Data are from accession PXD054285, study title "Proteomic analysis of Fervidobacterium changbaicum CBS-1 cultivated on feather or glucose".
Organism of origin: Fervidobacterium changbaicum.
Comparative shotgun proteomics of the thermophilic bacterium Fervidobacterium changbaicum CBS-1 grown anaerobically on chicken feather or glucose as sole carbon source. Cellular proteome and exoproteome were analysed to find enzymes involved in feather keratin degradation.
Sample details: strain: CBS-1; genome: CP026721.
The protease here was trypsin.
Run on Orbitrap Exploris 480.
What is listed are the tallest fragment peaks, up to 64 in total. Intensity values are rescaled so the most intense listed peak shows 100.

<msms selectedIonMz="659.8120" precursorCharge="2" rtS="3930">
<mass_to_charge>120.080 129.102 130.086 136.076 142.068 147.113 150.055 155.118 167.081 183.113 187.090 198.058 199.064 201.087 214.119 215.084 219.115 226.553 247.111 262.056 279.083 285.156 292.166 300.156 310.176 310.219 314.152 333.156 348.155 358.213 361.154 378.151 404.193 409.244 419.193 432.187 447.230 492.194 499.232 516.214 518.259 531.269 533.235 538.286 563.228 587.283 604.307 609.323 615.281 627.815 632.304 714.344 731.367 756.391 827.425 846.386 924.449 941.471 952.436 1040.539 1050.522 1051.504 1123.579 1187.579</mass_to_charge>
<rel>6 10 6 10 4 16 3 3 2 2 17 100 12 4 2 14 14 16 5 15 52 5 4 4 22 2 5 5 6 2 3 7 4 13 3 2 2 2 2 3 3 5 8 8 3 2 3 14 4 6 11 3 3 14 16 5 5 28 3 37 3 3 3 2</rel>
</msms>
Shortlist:
1. MM[Oxidation]VNAFAEVYK (prob. 95%)
Chemical formula: C59H91N13O17S2
Error: -0.2 ppm
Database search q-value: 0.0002
Protein: Glutamate dehydrogenase (CBS1_04315, A0ABX5QRC7)
Species: Fervidobacterium changbaicum
Order not fixed by the main ion series: none
Fragment assignments: 279.083 = b2; 1040.539 = y9; 941.471 = y8; 310.176 = y2; 827.425 = y7; 147.113 = y1; 756.391 = y6; 609.323 = y5; 215.084 = b2-CH4SO; 219.115 = M[Oxidation]V-CO internal; 409.244 = y3; 136.076 = Y immonium; 129.102 = y1-H2O; 538.286 = y4; 378.151 = b3; 348.155 = FAE internal; 130.086 = y1-NH3; 120.080 = F immonium; 627.815 = precursor-CH4SO^2+; 285.156 = VNA internal; 247.111 = M[Oxidation]V internal; 333.156 = NAF internal; 846.386 = b8-CH4SO; 924.449 = y8-NH3; 314.152 = b3-CH4SO; 404.193 = NAFA internal; 201.087 = AE internal; 292.166 = y2-H2O; 300.156 = AEV internal; 1123.579 = y10-CH4SO; 419.193 = AFAE internal; 563.228 = b5; 361.154 = M[Oxidation]VN internal; 214.119 = VN internal; 492.194 = b4; 499.232 = b5-CH4SO; 1187.579 = y10